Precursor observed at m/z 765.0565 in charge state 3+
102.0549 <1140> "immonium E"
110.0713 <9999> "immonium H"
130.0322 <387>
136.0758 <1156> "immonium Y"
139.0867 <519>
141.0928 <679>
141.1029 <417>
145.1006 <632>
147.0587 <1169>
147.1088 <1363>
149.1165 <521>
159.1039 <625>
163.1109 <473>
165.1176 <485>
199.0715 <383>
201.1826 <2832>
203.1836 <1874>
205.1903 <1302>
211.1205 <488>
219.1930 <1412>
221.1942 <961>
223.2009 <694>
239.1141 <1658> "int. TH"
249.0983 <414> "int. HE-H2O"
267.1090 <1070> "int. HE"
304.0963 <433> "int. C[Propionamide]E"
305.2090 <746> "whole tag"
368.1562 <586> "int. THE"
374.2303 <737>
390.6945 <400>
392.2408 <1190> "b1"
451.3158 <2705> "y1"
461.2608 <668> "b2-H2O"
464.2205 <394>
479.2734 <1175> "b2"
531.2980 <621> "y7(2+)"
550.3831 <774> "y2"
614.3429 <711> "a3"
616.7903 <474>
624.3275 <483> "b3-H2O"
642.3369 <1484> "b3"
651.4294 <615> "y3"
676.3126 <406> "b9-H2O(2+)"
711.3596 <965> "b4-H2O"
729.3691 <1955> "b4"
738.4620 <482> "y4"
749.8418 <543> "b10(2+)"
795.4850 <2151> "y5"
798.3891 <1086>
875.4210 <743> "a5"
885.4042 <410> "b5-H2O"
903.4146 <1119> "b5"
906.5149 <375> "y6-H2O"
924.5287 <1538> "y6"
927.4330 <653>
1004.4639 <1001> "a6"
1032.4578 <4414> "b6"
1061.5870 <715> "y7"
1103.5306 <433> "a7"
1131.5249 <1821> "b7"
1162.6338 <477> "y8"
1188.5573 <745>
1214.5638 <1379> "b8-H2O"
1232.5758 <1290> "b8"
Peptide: [iTRAQ8plex]-SSYSC[Propionamide]EVTHEGSTVK[iTRAQ8plex]
Probability: 0.90
PTMs: an iTRAQ 8-plex tag on the N-terminus, propionamide on C5 and an iTRAQ 8-plex tag on K15
Formula: C83[13C]14H157N25[15N]2O34S
Theoretical neutral mass: 2292.1517 Da
Precursor mass error: -1.8 ppm
Intensity explained: 70%
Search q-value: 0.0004
Stretches of unproven order: none

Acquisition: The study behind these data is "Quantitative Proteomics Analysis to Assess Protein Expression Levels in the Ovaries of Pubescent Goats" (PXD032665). Organism(s): Capra hircus. The sample: strain: Anhui white goat; material: ovary; itraq mix: prepubertal and pubertal ovaries. The proteins were cleaved with trypsin. Mass spectrometer: Q Exactive HF.